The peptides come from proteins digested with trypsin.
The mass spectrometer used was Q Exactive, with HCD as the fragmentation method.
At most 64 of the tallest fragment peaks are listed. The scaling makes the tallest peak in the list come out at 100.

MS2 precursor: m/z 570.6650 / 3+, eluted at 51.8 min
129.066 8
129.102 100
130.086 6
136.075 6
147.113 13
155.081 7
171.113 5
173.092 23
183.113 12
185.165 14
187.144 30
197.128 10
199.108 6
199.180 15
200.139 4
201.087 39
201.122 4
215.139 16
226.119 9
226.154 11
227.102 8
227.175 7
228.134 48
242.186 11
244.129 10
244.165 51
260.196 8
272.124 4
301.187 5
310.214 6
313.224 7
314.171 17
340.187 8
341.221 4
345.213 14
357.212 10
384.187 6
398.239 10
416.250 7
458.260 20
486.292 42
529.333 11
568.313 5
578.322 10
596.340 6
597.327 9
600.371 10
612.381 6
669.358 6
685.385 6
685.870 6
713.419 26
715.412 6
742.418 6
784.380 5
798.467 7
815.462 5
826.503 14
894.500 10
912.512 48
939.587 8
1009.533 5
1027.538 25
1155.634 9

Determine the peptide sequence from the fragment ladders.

Precursor m/z 570.6650, charge 3+, neutral mass 1708.973 Da.

The y ions, taken from the C-terminus, build up from water plus a proton (19.018):
y1 147.113: +128.095 = K
y2 244.165: +97.052 = P
y3 345.213: +101.048 = T
y4 416.250: +71.037 = A
y5 529.333: +113.083 = L/I
y6 600.371: +71.038 = A
y8 815.462: +215.091 = a gap that may be N + T, or Q + S (this step gives no order)
y9 912.512: +97.050 = P
y10 1027.538: +115.026 = D
y11 1155.634: +128.096 = K
From the last y ion up to MH+: 554.35 = unidentified residues

b ions read from the N-terminal end; the starting point is a proton (1.007):
b 129.066: +128.059 = a gap that may be Q, or A + G (this step gives no order)
b 228.134: +99.068 = V
b 341.221: +113.087 = L/I
b 798.467: +457.246 = unidentified residues

Across the two ladders, b 341.221 to the complement of y 1155.634: 214.13 = a gap that may be L/I + T (this step gives no order)

Together the steps give {128.059}VL{214.13}KDP{215.091}ALATPK, with each open stretch written as its mass. Any L could be I.

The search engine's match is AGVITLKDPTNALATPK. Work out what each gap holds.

Gap 128.059 -> AG (128.059)
Gap 214.13 -> TL (214.132)
Gap 215.091 -> TN (215.091)
Peptide mass: 1708.972 Da (calculated).

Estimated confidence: confident, 99%
Fragment matches: b2 at 129.066, y1-H2O at 129.102, y1-NH3 at 130.086, y1 at 147.113, a3 at 200.139, y2-H2O at 226.154, b3 at 228.134, y2 at 244.165, a4 at 313.224, b4 at 341.221, y3 at 345.213, internal LKD at 357.212, internal PTNA at 384.187, y4-H2O at 398.239, y4 at 416.250, internal TLKD at 458.260, y5 at 529.333, y11^2+ at 578.322, y6 at 600.371, y13^2+ at 685.385, b8 at 798.467, y8 at 815.462, y9-H2O at 894.500, y9 at 912.512, y10-H2O at 1009.533, y10 at 1027.538, y11 at 1155.634